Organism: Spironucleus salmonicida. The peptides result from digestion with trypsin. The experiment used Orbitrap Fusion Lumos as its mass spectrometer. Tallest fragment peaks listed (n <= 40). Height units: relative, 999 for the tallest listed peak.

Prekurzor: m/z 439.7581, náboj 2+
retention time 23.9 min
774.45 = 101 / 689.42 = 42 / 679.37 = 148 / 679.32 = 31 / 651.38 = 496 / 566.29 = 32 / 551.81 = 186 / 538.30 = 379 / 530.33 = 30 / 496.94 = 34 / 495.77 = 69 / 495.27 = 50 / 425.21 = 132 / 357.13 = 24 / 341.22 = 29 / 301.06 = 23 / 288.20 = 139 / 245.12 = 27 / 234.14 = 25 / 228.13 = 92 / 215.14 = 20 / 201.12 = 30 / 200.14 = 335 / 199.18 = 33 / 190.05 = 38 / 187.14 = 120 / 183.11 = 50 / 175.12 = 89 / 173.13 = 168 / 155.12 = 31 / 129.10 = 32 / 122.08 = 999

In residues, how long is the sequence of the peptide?
A total of 7 residues.

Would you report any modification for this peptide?
None to report.

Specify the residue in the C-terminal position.
R (arginine).

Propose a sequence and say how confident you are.
NLIIYSR (prob. 0.95)

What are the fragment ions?
y1+: 175.12
a2+: 200.14
b2+: 228.13
y2-NH3+: 245.12
b3+: 341.22
y3+: 425.21
y4+: 538.30
y5+: 651.38

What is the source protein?
Vacuolar ATP synthase subunit B (SS50377_13022, V6LQL3), residues 383 to 389.

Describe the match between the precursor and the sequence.
Calc. m/z 439.7584, error -0.6 ppm.

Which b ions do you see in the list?
b2 and b3.